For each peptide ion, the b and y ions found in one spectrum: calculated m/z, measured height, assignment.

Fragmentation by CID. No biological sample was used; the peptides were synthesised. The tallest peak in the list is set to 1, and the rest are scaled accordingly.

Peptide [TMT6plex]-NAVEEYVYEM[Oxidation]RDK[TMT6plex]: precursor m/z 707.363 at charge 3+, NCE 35
376.276;0.667 "y1"
397.723;0.333 "y4++"
643.361;0.333 "b4"
674.842;1.000 "y8++"
772.404;0.333 "b5"
872.906;1.000 "b12++"

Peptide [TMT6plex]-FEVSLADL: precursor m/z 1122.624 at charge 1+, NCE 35
605.350;0.180 "b3"
692.382;0.200 "b4"
805.466;0.300 "b5"
876.503;0.390 "b6"
991.530;1.000 "b7"

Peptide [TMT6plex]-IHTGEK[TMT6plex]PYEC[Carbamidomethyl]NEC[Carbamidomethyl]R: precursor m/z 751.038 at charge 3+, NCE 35
335.150;0.286 "y2"
343.254;0.245 "b1"
434.158;0.020 "y6++"
464.192;0.041 "y3"
480.313;0.143 "b2"
562.845;0.490 "b6++"
564.216;0.082 "y8++"
578.235;0.041 "y4"
581.361;0.082 "b3"
611.371;0.061 "b7++"
638.382;0.061 "b4"
692.903;0.204 "b8++"
738.266;0.408 "y5"
742.845;0.653 "y9++"
757.424;0.163 "b9++"
767.425;0.184 "b5"
807.366;0.041 "y10++"
835.877;0.286 "y11++"
837.440;0.082 "b10++"
867.308;0.082 "y6"
886.401;0.367 "y12++"
894.461;0.122 "b11++"
954.930;1.000 "y13++"
958.982;0.816 "b12++"
1030.372;0.122 "y7"
1038.998;0.388 "b13++"
1124.683;0.061 "b6"
1127.424;0.306 "y8"

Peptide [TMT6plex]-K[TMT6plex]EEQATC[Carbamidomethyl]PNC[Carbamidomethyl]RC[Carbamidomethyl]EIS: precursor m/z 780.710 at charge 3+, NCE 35
358.739;0.185 "b2++"
423.260;0.444 "b3++"
487.290;0.593 "b4++"
518.221;0.074 "y8++"
522.808;0.519 "b5++"
573.332;0.333 "b6++"
587.428;0.074 "b1"
598.236;0.148 "y9++"
653.347;0.778 "b7++"
664.308;0.074 "y5"
701.874;0.185 "b8++"
716.471;0.111 "b2"
748.308;0.111 "y12++"
758.895;0.296 "b9++"
824.339;0.111 "y6"
838.910;0.074 "b10++"
845.513;0.074 "b3"
916.961;0.037 "b11++"
938.382;0.074 "y7"
973.572;0.148 "b4"
1035.435;1.000 "y8"
1044.609;0.148 "b5"
1061.498;0.556 "b13++"
1118.040;0.037 "b14++"
1145.657;0.074 "b6"
1195.465;0.296 "y9"
1296.513;0.185 "y10"
1305.687;0.037 "b7"
1367.550;0.111 "y11"
1495.609;0.074 "y12"

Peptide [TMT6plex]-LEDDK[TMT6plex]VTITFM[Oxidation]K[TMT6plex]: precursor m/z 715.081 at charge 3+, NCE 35
579.842;0.500 "b6++"
587.324;0.750 "b3"
630.366;0.500 "b7++"
686.908;1.000 "b8++"
702.351;1.000 "b4"
721.446;0.500 "y8++"
737.432;0.500 "b9++"
771.427;0.250 "y4"
778.960;0.500 "y9++"
884.511;0.250 "y5"
985.559;0.250 "y6"

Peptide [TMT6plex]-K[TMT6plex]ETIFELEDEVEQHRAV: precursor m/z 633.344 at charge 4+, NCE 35
247.133;0.020 "y6+++"
294.218;0.020 "b1++"
345.224;0.080 "y3"
358.739;0.050 "b2++"
361.512;0.070 "y9+++"
370.196;0.010 "y6++"
409.263;0.020 "b3++"
419.730;0.050 "y7++"
465.805;0.070 "b4++"
482.283;0.200 "y4"
484.251;0.130 "y8++"
485.235;0.020 "y12+++"
534.258;0.020 "y13+++"
539.339;0.140 "b5++"
541.765;0.090 "y9++"
571.953;0.040 "y14+++"
587.428;0.040 "b1"
603.860;0.370 "b6++"
605.635;0.070 "y15+++"
606.286;0.050 "y10++"
610.342;0.190 "y5"
660.402;0.350 "b7++"
662.828;0.020 "y11++"
716.471;0.030 "b2"
724.924;0.420 "b8++"
729.384;0.060 "b14+++"
739.385;0.270 "y6"
781.418;0.120 "b15+++"
782.437;0.850 "b9++"
800.884;0.020 "y13++"
805.097;0.020 "b16+++"
817.518;0.010 "b3"
838.453;0.120 "y7"
846.958;1.000 "b10++"
857.426;0.010 "y14++"
896.493;0.140 "b11++"
907.950;0.010 "y15++"
961.014;0.080 "b12++"
967.496;0.010 "y8"
972.471;0.010 "y16++"
1025.043;0.090 "b13++"
1082.522;0.030 "y9"

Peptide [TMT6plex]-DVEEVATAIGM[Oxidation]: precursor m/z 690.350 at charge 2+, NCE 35
223.075;0.296 "y2"
336.159;0.222 "y3"
345.197;0.278 "b1"
407.196;0.130 "y4"
444.266;0.130 "b2"
508.244;0.278 "y5"
573.308;0.074 "b3"
579.281;0.852 "y6"
678.349;0.222 "y7"
702.351;0.074 "b4"
801.419;0.315 "b5"
807.392;0.056 "y8"
872.456;0.407 "b6"
936.434;0.111 "y9"
973.504;0.407 "b7"
1035.503;0.074 "y10"
1044.541;0.574 "b8"
1157.625;1.000 "b9"
1214.647;0.185 "b10"

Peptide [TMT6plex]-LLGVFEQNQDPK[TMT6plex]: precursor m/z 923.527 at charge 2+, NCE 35
343.254;0.040 "b1"
376.276;0.050 "y1"
456.338;0.050 "b2"
473.328;1.000 "y2"
513.360;0.070 "b3"
588.355;0.020 "y3"
612.428;0.090 "b4"
716.414;0.010 "y4"
759.497;0.060 "b5"
830.457;0.030 "y5"
888.539;0.080 "b6"
958.516;0.030 "y6"
1016.598;0.050 "b7"
1087.558;0.040 "y7"
1130.641;0.030 "b8"
1234.627;0.080 "y8"
1258.699;0.040 "b9"
1333.695;0.010 "y9"
1373.726;0.980 "b10"
1390.716;0.050 "y10"
1503.800;0.040 "y11"

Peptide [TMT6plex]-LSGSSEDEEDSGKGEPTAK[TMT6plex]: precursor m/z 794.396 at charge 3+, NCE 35
323.210;0.040 "y4++"
343.254;0.030 "b1"
376.276;0.120 "y1"
387.732;0.020 "y5++"
416.242;0.020 "y6++"
430.286;0.020 "b2"
447.313;0.060 "y2"
480.290;0.030 "y7++"
487.308;0.030 "b3"
508.801;0.070 "y8++"
548.361;0.040 "y3"
552.317;0.150 "y9++"
574.340;0.100 "b4"
609.830;0.070 "y10++"
645.413;1.000 "y4"
661.372;0.040 "b5"
674.351;0.050 "y11++"
738.873;0.170 "y12++"
774.456;0.220 "y5"
775.855;0.100 "b13++"
804.365;0.050 "b14++"
831.477;0.400 "y6"
860.907;0.120 "y14++"
868.887;0.640 "b15++"
904.423;0.010 "y15++"
905.441;0.170 "b7"
917.413;0.040 "b16++"
959.572;0.030 "y7"
967.937;0.020 "b17++"
976.450;0.020 "y17++"
1003.455;0.030 "b18++"
1016.594;0.020 "y8"
1019.966;0.010 "y18++"
1034.484;0.080 "b8"
1103.626;0.030 "y9"
1163.526;0.080 "b9"
1278.553;0.120 "b10"
1347.695;0.020 "y11"
1365.586;0.060 "b11"
1422.607;0.060 "b12"

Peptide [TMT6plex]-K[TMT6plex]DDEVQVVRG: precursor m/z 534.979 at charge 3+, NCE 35
232.140;0.010 "y2"
294.218;0.052 "b1++"
331.209;0.021 "y3"
351.731;0.688 "b2++"
409.245;1.000 "b3++"
430.277;0.052 "y4"
473.766;0.271 "b4++"
508.754;0.083 "y9++"
523.300;0.229 "b5++"
558.336;0.073 "y5"
587.428;0.677 "b1"
636.864;0.542 "b7++"
657.404;0.156 "y6"
686.398;0.208 "b8++"
786.447;0.458 "y7"
901.474;0.229 "y8"
1016.501;0.031 "y9"
1045.593;0.010 "b5"

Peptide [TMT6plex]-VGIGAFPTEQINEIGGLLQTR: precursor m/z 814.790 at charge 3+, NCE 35
276.167;0.194 "y2"
315.700;0.048 "y5++"
329.239;0.129 "b1"
372.722;0.016 "y7++"
386.260;0.081 "b2"
404.225;0.419 "y3"
429.264;0.016 "y8++"
493.785;0.032 "y9++"
499.344;0.177 "b3"
517.309;0.629 "y4"
556.366;0.048 "b4"
607.349;0.065 "y11++"
627.403;0.274 "b5"
630.393;0.145 "y5"
687.415;0.581 "y6"
735.899;0.097 "y13++"
744.436;1.000 "y7"
774.471;0.839 "b6"
786.423;0.290 "y14++"
834.949;0.177 "y15++"
857.520;0.306 "y8"
871.524;0.048 "b7"
908.484;0.081 "y16++"
944.002;0.032 "y17++"
972.572;0.113 "b8"
986.563;0.129 "y9"
1029.055;0.048 "y19++"
1057.566;0.048 "y20++"
1100.606;0.290 "y10"
1101.614;0.242 "b9"
1213.690;0.048 "y11"
1229.673;0.081 "b10"
1341.749;0.032 "y12"
1342.757;0.210 "b11"
1456.800;0.032 "b12"
1470.791;0.032 "y13"
1585.842;0.032 "b13"
1698.926;0.048 "b14"

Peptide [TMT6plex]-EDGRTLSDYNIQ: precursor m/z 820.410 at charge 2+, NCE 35
260.160;0.010 "y2"
359.213;0.040 "b1"
451.251;0.010 "b6++"
474.240;0.360 "b2"
494.767;0.030 "b7++"
531.261;0.010 "b3"
537.267;0.030 "y4"
552.280;1.000 "b8++"
633.812;0.090 "b9++"
687.362;0.040 "b4"
690.833;0.880 "b10++"
739.326;0.020 "y6"
747.375;0.750 "b11++"
788.410;0.140 "b5"
901.494;0.030 "b6"
988.526;0.010 "b7"
1103.553;0.190 "b8"
1166.580;0.340 "y10"
1266.616;0.030 "b9"
1281.607;0.040 "y11"
1380.659;0.080 "b10"
1493.743;0.050 "b11"

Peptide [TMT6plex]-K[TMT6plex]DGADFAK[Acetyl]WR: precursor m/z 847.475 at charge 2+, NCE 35
361.198;0.030 "y2"
468.240;0.010 "y7++"
473.274;0.150 "b5++"
496.751;0.020 "y8++"
531.304;0.080 "y3"
546.808;0.130 "b6++"
554.265;0.010 "y9++"
582.327;0.030 "b7++"
587.428;0.170 "b1"
602.341;0.040 "y4"
667.379;0.370 "b8++"
702.455;1.000 "b2"
749.409;0.990 "y5"
759.477;0.080 "b3"
760.419;0.200 "b9++"
830.514;0.300 "b4"
864.436;0.030 "y6"
945.541;0.950 "b5"
992.495;0.470 "y8"
1092.609;0.040 "b6"
1107.522;0.100 "y9"
1163.646;0.040 "b7"
1333.752;0.040 "b8"
1519.831;0.050 "b9"